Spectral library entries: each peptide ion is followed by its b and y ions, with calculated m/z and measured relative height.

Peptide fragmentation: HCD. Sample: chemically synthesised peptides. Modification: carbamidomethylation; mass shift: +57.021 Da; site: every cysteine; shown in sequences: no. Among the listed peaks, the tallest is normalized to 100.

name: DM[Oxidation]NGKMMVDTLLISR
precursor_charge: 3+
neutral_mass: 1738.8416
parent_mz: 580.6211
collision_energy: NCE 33
msms:
  - {MZ: 175.119, int: 22, ion: "y1"}
  - {MZ: 244.663, int: 2, ion: "y4 2+"}
  - {MZ: 262.151, int: 19, ion: "y2"}
  - {MZ: 263.070, int: 11, ion: "b2"}
  - {MZ: 347.138, int: 3, ion: "b6 2+"}
  - {MZ: 375.235, int: 60, ion: "y3"}
  - {MZ: 377.113, int: 4, ion: "b3"}
  - {MZ: 434.134, int: 4, ion: "b4"}
  - {MZ: 488.319, int: 100, ion: "y4"}
  - {MZ: 519.706, int: 5, ion: "b9 2+"}
  - {MZ: 562.229, int: 6, ion: "b5"}
  - {MZ: 570.230, int: 8, ion: "b10 2+"}
  - {MZ: 601.403, int: 29, ion: "y5"}
  - {MZ: 682.375, int: 3, ion: "y12 2+"}
  - {MZ: 693.269, int: 17, ion: "b6"}
  - {MZ: 702.451, int: 29, ion: "y6"}
  - {MZ: 739.397, int: 5, ion: "y13 2+"}
  - {MZ: 812.915, int: 3, ion: "y14 2+"}
  - {MZ: 817.478, int: 48, ion: "y7"}
  - {MZ: 824.310, int: 18, ion: "b7"}
  - {MZ: 916.546, int: 12, ion: "y8"}
  - {MZ: 923.378, int: 6, ion: "b8"}
  - {MZ: 1038.405, int: 7, ion: "b9"}
  - {MZ: 1047.587, int: 10, ion: "y9"}
  - {MZ: 1139.453, int: 4, ion: "b10"}
  - {MZ: 1178.627, int: 5, ion: "y10"}

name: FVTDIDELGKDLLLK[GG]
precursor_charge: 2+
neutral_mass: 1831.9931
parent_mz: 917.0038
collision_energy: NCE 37
msms:
  - {MZ: 247.144, int: 52, ion: "b2"}
  - {MZ: 261.156, int: 100, ion: "y1"}
  - {MZ: 348.192, int: 9, ion: "b3"}
  - {MZ: 374.240, int: 57, ion: "y2"}
  - {MZ: 463.219, int: 21, ion: "b4"}
  - {MZ: 487.324, int: 8, ion: "y3"}
  - {MZ: 576.303, int: 4, ion: "b5"}
  - {MZ: 600.408, int: 2, ion: "y4"}
  - {MZ: 691.330, int: 4, ion: "b6"}
  - {MZ: 715.435, int: 2, ion: "y5"}
  - {MZ: 843.530, int: 6, ion: "y6"}
  - {MZ: 900.551, int: 11, ion: "y7"}
  - {MZ: 933.456, int: 2, ion: "b8"}
  - {MZ: 1013.635, int: 6, ion: "y8"}
  - {MZ: 1142.678, int: 2, ion: "y9"}
  - {MZ: 1233.600, int: 10, ion: "b11"}
  - {MZ: 1257.705, int: 6, ion: "y10"}
  - {MZ: 1346.684, int: 4, ion: "b12"}
  - {MZ: 1459.768, int: 2, ion: "b13"}
  - {MZ: 1485.816, int: 1, ion: "y12"}

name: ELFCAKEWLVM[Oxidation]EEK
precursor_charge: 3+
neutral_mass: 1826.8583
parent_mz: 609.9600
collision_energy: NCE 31
msms:
  - {MZ: 147.113, int: 22, ion: "y1"}
  - {MZ: 243.134, int: 32, ion: "b2"}
  - {MZ: 276.155, int: 27, ion: "y2"}
  - {MZ: 326.155, int: 17, ion: "y5 2+"}
  - {MZ: 382.697, int: 5, ion: "y6 2+"}
  - {MZ: 405.198, int: 17, ion: "y3"}
  - {MZ: 475.736, int: 3, ion: "y7 2+"}
  - {MZ: 552.233, int: 63, ion: "y4"}
  - {MZ: 589.289, int: 2, ion: "b9 2+"}
  - {MZ: 604.305, int: 25, ion: "y9 2+"}
  - {MZ: 638.823, int: 2, ion: "b10 2+"}
  - {MZ: 639.824, int: 34, ion: "y10 2+"}
  - {MZ: 651.302, int: 100, ion: "y5"}
  - {MZ: 719.839, int: 76, ion: "y11 2+"}
  - {MZ: 749.365, int: 5, ion: "b6"}
  - {MZ: 764.386, int: 47, ion: "y6"}
  - {MZ: 793.373, int: 82, ion: "y12 2+"}
  - {MZ: 849.915, int: 4, ion: "y13 2+"}
  - {MZ: 878.408, int: 8, ion: "b7"}
  - {MZ: 950.465, int: 20, ion: "y7"}
  - {MZ: 1064.487, int: 5, ion: "b8"}
  - {MZ: 1079.508, int: 21, ion: "y8"}
  - {MZ: 1207.603, int: 7, ion: "y9"}
  - {MZ: 1278.640, int: 5, ion: "y10"}

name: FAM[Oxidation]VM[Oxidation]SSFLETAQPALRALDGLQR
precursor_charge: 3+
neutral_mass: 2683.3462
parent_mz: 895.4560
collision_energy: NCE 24
msms:
  - {MZ: 175.119, int: 6, ion: "y1"}
  - {MZ: 219.113, int: 27, ion: "b2"}
  - {MZ: 366.148, int: 96, ion: "b3"}
  - {MZ: 465.217, int: 37, ion: "b4"}
  - {MZ: 473.283, int: 58, ion: "y4"}
  - {MZ: 605.357, int: 40, ion: "y11 2+"}
  - {MZ: 612.252, int: 37, ion: "b5"}
  - {MZ: 669.386, int: 19, ion: "y12 2+"}
  - {MZ: 699.284, int: 10, ion: "b6"}
  - {MZ: 704.905, int: 17, ion: "y13 2+"}
  - {MZ: 755.428, int: 44, ion: "y14 2+"}
  - {MZ: 772.431, int: 2, ion: "y7"}
  - {MZ: 786.316, int: 4, ion: "b7"}
  - {MZ: 819.950, int: 52, ion: "y15 2+"}
  - {MZ: 876.492, int: 58, ion: "y16 2+"}
  - {MZ: 933.384, int: 8, ion: "b8"}
  - {MZ: 950.026, int: 40, ion: "y17 2+"}
  - {MZ: 992.487, int: 4, ion: "b18 2+"}
  - {MZ: 993.542, int: 54, ion: "y18 2+"}
  - {MZ: 1037.058, int: 100, ion: "y19 2+"}
  - {MZ: 1046.469, int: 6, ion: "b9"}
  - {MZ: 1110.576, int: 77, ion: "y20 2+"}
  - {MZ: 1160.110, int: 56, ion: "y21 2+"}
  - {MZ: 1175.511, int: 4, ion: "b10"}
  - {MZ: 1233.628, int: 8, ion: "y22 2+"}
  - {MZ: 1475.655, int: 4, ion: "b13"}

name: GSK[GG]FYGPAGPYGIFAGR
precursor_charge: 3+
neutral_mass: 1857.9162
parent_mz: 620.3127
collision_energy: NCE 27
msms:
  - {MZ: 145.061, int: 1, ion: "b2"}
  - {MZ: 175.119, int: 2, ion: "y1"}
  - {MZ: 225.627, int: 2, ion: "y4 2+"}
  - {MZ: 232.140, int: 6, ion: "y2"}
  - {MZ: 282.169, int: 1, ion: "y5 2+"}
  - {MZ: 303.178, int: 12, ion: "y3"}
  - {MZ: 377.680, int: 1, ion: "b6 2+"}
  - {MZ: 387.199, int: 10, ion: "b3"}
  - {MZ: 392.211, int: 2, ion: "y7 2+"}
  - {MZ: 426.206, int: 5, ion: "b7 2+"}
  - {MZ: 440.737, int: 67, ion: "y8 2+"}
  - {MZ: 450.246, int: 52, ion: "y4"}
  - {MZ: 461.725, int: 4, ion: "b8 2+"}
  - {MZ: 469.248, int: 26, ion: "y9 2+"}
  - {MZ: 490.235, int: 3, ion: "b9 2+"}
  - {MZ: 504.767, int: 1, ion: "y10 2+"}
  - {MZ: 534.267, int: 8, ion: "b4"}
  - {MZ: 538.762, int: 2, ion: "b10 2+"}
  - {MZ: 553.293, int: 30, ion: "y11 2+"}
  - {MZ: 563.330, int: 22, ion: "y5"}
  - {MZ: 581.804, int: 33, ion: "y12 2+"}
  - {MZ: 620.352, int: 100, ion: "y6"}
  - {MZ: 648.804, int: 2, ion: "b12 2+"}
  - {MZ: 663.336, int: 6, ion: "y13 2+"}
  - {MZ: 697.330, int: 15, ion: "b5"}
  - {MZ: 736.870, int: 3, ion: "y14 2+"}
  - {MZ: 754.352, int: 25, ion: "b6"}
  - {MZ: 783.415, int: 37, ion: "y7"}
  - {MZ: 851.405, int: 2, ion: "b7"}
  - {MZ: 857.939, int: 4, ion: "y15 2+"}
  - {MZ: 880.468, int: 58, ion: "y8"}
  - {MZ: 922.442, int: 21, ion: "b8"}
  - {MZ: 937.489, int: 45, ion: "y9"}
  - {MZ: 979.463, int: 31, ion: "b9"}
  - {MZ: 1008.526, int: 16, ion: "y10"}
  - {MZ: 1105.579, int: 3, ion: "y11"}
  - {MZ: 1162.600, int: 4, ion: "y12"}
  - {MZ: 1239.579, int: 2, ion: "b11"}
  - {MZ: 1296.601, int: 4, ion: "b12"}

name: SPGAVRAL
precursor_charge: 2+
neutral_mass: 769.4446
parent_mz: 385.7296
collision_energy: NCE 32
msms:
  - {MZ: 132.102, int: 2, ion: "y1"}
  - {MZ: 185.092, int: 7, ion: "b2"}
  - {MZ: 242.114, int: 4, ion: "b3"}
  - {MZ: 342.214, int: 37, ion: "y7 2+"}
  - {MZ: 359.240, int: 3, ion: "y3"}
  - {MZ: 458.309, int: 10, ion: "y4"}
  - {MZ: 529.346, int: 15, ion: "y5"}
  - {MZ: 586.367, int: 100, ion: "y6"}
  - {MZ: 683.420, int: 6, ion: "y7"}

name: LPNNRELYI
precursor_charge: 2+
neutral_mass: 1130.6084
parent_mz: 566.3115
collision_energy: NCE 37
msms:
  - {MZ: 132.102, int: 35, ion: "y1"}
  - {MZ: 211.144, int: 7, ion: "b2"}
  - {MZ: 295.165, int: 33, ion: "y2"}
  - {MZ: 362.690, int: 35, ion: "b6 2+"}
  - {MZ: 419.233, int: 4, ion: "b7 2+"}
  - {MZ: 509.769, int: 13, ion: "y8 2+"}
  - {MZ: 693.393, int: 6, ion: "y5"}
  - {MZ: 724.374, int: 100, ion: "b6"}
  - {MZ: 807.436, int: 22, ion: "y6"}
  - {MZ: 837.458, int: 28, ion: "b7"}
  - {MZ: 921.479, int: 92, ion: "y7"}
  - {MZ: 1000.521, int: 10, ion: "b8"}
  - {MZ: 1018.532, int: 80, ion: "y8"}

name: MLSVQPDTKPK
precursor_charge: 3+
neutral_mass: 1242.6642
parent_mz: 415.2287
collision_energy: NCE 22
msms:
  - {MZ: 147.113, int: 2, ion: "y1"}
  - {MZ: 237.158, int: 8, ion: "y4 2+"}
  - {MZ: 244.166, int: 7, ion: "y2"}
  - {MZ: 245.132, int: 28, ion: "b2"}
  - {MZ: 332.164, int: 6, ion: "b3"}
  - {MZ: 343.198, int: 28, ion: "y6 2+"}
  - {MZ: 372.261, int: 1, ion: "y3"}
  - {MZ: 407.227, int: 10, ion: "y7 2+"}
  - {MZ: 431.232, int: 6, ion: "b4"}
  - {MZ: 456.761, int: 7, ion: "y8 2+"}
  - {MZ: 473.308, int: 12, ion: "y4"}
  - {MZ: 500.277, int: 100, ion: "y9 2+"}
  - {MZ: 556.819, int: 57, ion: "y10 2+"}
  - {MZ: 559.291, int: 4, ion: "b5"}
  - {MZ: 588.335, int: 7, ion: "y5"}
  - {MZ: 685.388, int: 94, ion: "y6"}
  - {MZ: 813.446, int: 9, ion: "y7"}

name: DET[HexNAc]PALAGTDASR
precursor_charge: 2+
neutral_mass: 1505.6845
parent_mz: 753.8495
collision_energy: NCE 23
msms:
  - {MZ: 245.077, int: 20, ion: "b2"}
  - {MZ: 333.188, int: 2, ion: "y3"}
  - {MZ: 479.751, int: 100, ion: "y10 2+"}
  - {MZ: 549.204, int: 8, ion: "b3"}
  - {MZ: 606.284, int: 37, ion: "y6"}
  - {MZ: 677.321, int: 35, ion: "y7"}
  - {MZ: 790.405, int: 11, ion: "y8"}
  - {MZ: 861.442, int: 3, ion: "y9"}
  - {MZ: 958.495, int: 88, ion: "y10"}

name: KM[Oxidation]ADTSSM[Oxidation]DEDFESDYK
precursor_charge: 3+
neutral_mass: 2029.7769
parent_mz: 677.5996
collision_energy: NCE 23
msms:
  - {MZ: 147.113, int: 11, ion: "y1"}
  - {MZ: 276.138, int: 2, ion: "b2"}
  - {MZ: 310.176, int: 24, ion: "y2"}
  - {MZ: 347.175, int: 5, ion: "b3"}
  - {MZ: 394.677, int: 8, ion: "y6 2+"}
  - {MZ: 425.203, int: 12, ion: "y3"}
  - {MZ: 442.678, int: 8, ion: "b8 2+"}
  - {MZ: 462.202, int: 8, ion: "b4"}
  - {MZ: 500.192, int: 39, ion: "b9 2+"}
  - {MZ: 512.235, int: 40, ion: "y4"}
  - {MZ: 516.711, int: 1, ion: "y8 2+"}
  - {MZ: 563.249, int: 17, ion: "b5"}
  - {MZ: 564.713, int: 44, ion: "b10 2+"}
  - {MZ: 574.225, int: 7, ion: "y9 2+"}
  - {MZ: 622.226, int: 41, ion: "b11 2+"}
  - {MZ: 641.278, int: 51, ion: "y5"}
  - {MZ: 647.743, int: 39, ion: "y10 2+"}
  - {MZ: 650.281, int: 59, ion: "b6"}
  - {MZ: 691.259, int: 23, ion: "y11 2+"}
  - {MZ: 695.760, int: 14, ion: "b12 2+"}
  - {MZ: 734.775, int: 4, ion: "y12 2+"}
  - {MZ: 737.313, int: 40, ion: "b7"}
  - {MZ: 760.282, int: 18, ion: "b13 2+"}
  - {MZ: 788.346, int: 52, ion: "y6"}
  - {MZ: 803.798, int: 4, ion: "b14 2+"}
  - {MZ: 861.311, int: 11, ion: "b15 2+"}
  - {MZ: 884.349, int: 19, ion: "b8"}
  - {MZ: 903.373, int: 100, ion: "y7"}
  - {MZ: 942.843, int: 6, ion: "b16 2+"}
  - {MZ: 999.376, int: 11, ion: "b9"}
  - {MZ: 1032.416, int: 28, ion: "y8"}
  - {MZ: 1128.418, int: 4, ion: "b10"}
  - {MZ: 1147.443, int: 50, ion: "y9"}
  - {MZ: 1243.445, int: 8, ion: "b11"}
  - {MZ: 1294.478, int: 3, ion: "y10"}